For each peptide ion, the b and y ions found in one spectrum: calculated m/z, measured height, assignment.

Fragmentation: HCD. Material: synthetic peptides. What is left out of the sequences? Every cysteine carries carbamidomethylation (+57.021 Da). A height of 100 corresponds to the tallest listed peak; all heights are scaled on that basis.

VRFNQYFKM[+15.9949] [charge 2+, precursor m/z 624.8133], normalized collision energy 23
955.478|100[b7]  1083.573|48[b8]  166.053|38[y1]  294.148|37[y2]  808.410|36[b6]  645.347|15[b5]  542.290|14[b8++]  441.217|13[y3]  993.450|6[y7]  604.280|5[y4]
256.177|5[b2]  404.709|4[b6++]  517.288|3[b4]  732.339|3[y5]

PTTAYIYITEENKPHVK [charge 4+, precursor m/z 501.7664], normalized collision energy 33
541.285|100[y9++]  534.256|68[b5]  480.293|56[y4]  371.193|52[b4]  597.828|44[y10++]  1081.564|37[y9]  679.359|36[y11++]  851.473|26[y7]  647.340|25[b6]  147.113|18[y1]
722.431|17[y6]  980.516|17[y8]  490.762|16[y8++]  246.181|15[y2]  300.155|12[b3]  199.108|8[b2]  608.388|7[y5]  426.240|7[y7++]  383.240|6[y3]  810.403|5[b7]
361.719|4[y6++]  811.409|3[b14++]  735.901|3[y12++]  361.193|2[y9+++]  1194.648|1[y10]  453.242|1[y11+++]

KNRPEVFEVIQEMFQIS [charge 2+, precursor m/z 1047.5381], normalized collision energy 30
938.475|100[b15++]  995.017|77[b16++]  874.445|54[b14++]  735.391|48[b12++]  800.911|34[b13++]  1212.674|23[b10]  1099.589|22[b9]  1000.521|20[b8]  670.870|19[b11++]  871.478|16[b7]
550.298|10[b9++]  347.193|9[y3]  1340.732|9[b11]  606.840|7[b10++]  724.410|6[b6]  1469.775|5[b12]  494.261|5[y4]  106.050|5[y1]  399.246|5[b3]  219.134|3[y2]

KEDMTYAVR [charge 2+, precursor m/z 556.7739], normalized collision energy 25
984.445|100[y8]  855.403|78[y7]  740.376|30[y6]  609.336|21[y5]  373.172|14[b3]  175.119|13[y1]  258.145|10[b2]  508.288|9[y4]  938.429|7[b8]  345.224|3[y3]
839.360|3[b7]  504.212|2[b4]

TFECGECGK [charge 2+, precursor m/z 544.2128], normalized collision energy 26
839.302|100[y7]  710.260|42[y6]  249.123|40[b2]  550.229|21[y5]  493.689|14[y8++]  378.166|9[b3]  364.165|8[y3]  420.155|5[y7++]  986.371|5[y8]  204.134|4[y2]
493.208|2[y4]  538.197|2[b4]  355.633|1[y6++]  147.113|1[y1]  724.261|1[b6]  884.291|1[b7]

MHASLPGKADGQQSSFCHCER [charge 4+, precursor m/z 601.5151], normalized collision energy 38
269.107|100[b2]  601.251|37[y4]  761.282|33[y5]  464.192|33[y3]  340.144|26[b3]  1082.414|24[y8]  908.350|19[y6]  175.119|19[y1]  995.382|18[y7]  540.260|16[b5]
932.397|16[y16++]  621.934|13[y16+++]  301.129|12[y4++]  427.176|11[b4]  304.162|9[y2]  1210.473|9[y9]  381.145|9[y5++]  698.280|8[y11++]  791.312|8[y13++]  883.870|8[y15++]
498.195|6[y7++]  755.794|6[y12++]  454.679|6[y6++]  1395.553|4[y11]  694.334|4[b7]  855.360|4[y14++]  637.313|3[b6]  570.576|3[y14+++]  605.740|3[y9++]  1510.580|2[y12]
589.583|2[y15+++]  1581.617|2[y13]  712.318|1[y19+++]  1008.493|1[b10]

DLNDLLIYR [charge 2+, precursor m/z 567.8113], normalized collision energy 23
906.504|100[y7]  564.350|68[y4]  451.266|50[y3]  229.118|41[b2]  792.461|38[y6]  338.182|36[y2]  677.434|30[y5]  458.188|26[b4]  571.272|21[b5]  684.356|17[b6]
343.161|16[b3]  453.756|13[y7++]  175.119|8[y1]  797.440|7[b7]  510.298|3[y8++]  960.504|2[b8]

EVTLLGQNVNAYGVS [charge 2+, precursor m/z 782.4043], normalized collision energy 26
1139.605|100[b11]  1359.690|65[b13]  556.334|64[b5]  443.250|50[b4]  954.525|46[b9]  330.166|36[b3]  205.118|33[y2]  1068.568|21[b10]  262.140|21[y3]  741.414|20[b7]
1302.669|18[b12]  855.457|17[b8]  229.118|13[b2]  1008.474|13[y10]  610.283|11[y6]  106.050|9[y1]

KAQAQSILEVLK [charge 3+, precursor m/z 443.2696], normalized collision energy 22
601.392|100[y5]  614.326|38[b6]  801.508|33[y7]  488.308|27[y4]  714.476|14[y6]  399.235|13[b4]  301.200|12[y5++]  727.410|12[b7]  527.294|12[b5]  307.666|11[b6++]
264.150|10[b5++]  359.265|8[y3]  328.198|6[b3]  357.742|5[y6++]  260.197|5[y2]  147.113|5[y1]  401.258|2[y7++]  364.208|2[b7++]  200.139|1[b2]  969.536|1[b9]
840.494|1[b8]  485.272|1[b9++]  465.287|1[y8++]  420.751|1[b8++]  534.806|1[b10++]  200.121|1[b4++]  591.348|1[b11++]

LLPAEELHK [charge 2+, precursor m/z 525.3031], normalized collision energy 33
412.219|100[y7++]  823.431|31[y7]  147.113|13[y1]  227.175|11[b2]  726.378|9[y6]  655.341|8[y5]  284.172|5[y2]  468.761|3[y8++]  397.256|3[y3]